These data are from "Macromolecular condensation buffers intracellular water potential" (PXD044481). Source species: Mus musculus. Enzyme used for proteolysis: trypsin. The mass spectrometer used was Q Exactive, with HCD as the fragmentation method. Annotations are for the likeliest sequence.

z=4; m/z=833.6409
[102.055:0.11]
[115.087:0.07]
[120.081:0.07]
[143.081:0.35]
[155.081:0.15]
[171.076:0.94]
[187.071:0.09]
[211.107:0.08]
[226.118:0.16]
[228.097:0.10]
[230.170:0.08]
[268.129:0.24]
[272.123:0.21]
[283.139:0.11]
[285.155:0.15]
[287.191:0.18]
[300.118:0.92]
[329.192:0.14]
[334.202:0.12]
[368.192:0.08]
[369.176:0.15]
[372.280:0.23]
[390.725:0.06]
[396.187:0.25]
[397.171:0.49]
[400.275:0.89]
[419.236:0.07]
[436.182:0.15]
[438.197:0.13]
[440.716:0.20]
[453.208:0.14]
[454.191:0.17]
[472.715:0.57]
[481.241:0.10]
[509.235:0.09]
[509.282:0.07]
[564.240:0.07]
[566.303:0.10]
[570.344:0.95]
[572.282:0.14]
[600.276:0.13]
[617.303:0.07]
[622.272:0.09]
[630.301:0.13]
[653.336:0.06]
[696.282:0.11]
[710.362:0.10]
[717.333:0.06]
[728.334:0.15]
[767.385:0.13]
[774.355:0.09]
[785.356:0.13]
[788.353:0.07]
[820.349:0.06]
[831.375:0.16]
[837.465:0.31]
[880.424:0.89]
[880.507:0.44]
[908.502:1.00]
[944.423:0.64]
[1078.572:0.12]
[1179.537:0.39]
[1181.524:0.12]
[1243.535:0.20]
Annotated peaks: y3 at 329.192; y6 at 630.301; y7 at 717.333; y8 at 774.355; y9 at 831.375; y10 at 944.423; y10^2 at 472.715; y13 at 1243.535; y13^2 at 622.272; y17^2 at 820.349; b1 at 287.191; b2 at 400.275; b4 at 570.344; b7 at 837.465; b8 at 908.502; b10 at 1078.572; y5-CH4SO at 509.282; y6-CH4SO at 566.303; y7-CH4SO at 653.336; y10-CH4SO at 880.424; y10-CH4SO^2 at 440.716; y13-CH4SO at 1179.537; y17-CH4SO^2 at 788.353; a2 at 372.280; a8 at 880.507; int(P[+15.9949]GG) at 228.097; int(P[+15.9949]GP) at 268.129; int(GPQ) at 283.139; int(P[+15.9949]GE) at 300.118; int(P[+15.9949]GPQ) at 396.187; int(PP[+15.9949]GE) at 397.171; int(P[+15.9949]GPP[+15.9949]G) at 438.197; int(P[+15.9949]GPQG) at 453.208; int(P[+15.9949]GPP[+15.9949]GA) at 509.235; int(P[+15.9949]GPQGF) at 600.276; imm E at 102.055; imm F at 120.081; whole tag at 230.170
Suggested sequence: [+229.1629]-GLP[+15.9949]GPP[+15.9949]GAP[+15.9949]GPQGFQGPP[+15.9949]GEP[+15.9949]GEP[+15.9949]GGSGPM[+15.9949]GPR [very low, 30%]; alternatively [+229.1629]-GLP[+15.9949]GPP[+15.9949]GAP[+15.9949]GPQGFQGPP[+15.9949]GEP[+15.9949]GEP[+15.9949]GGSGP[+15.9949]MGPR [very low, 5%]
Observed mass: 3330.534 Da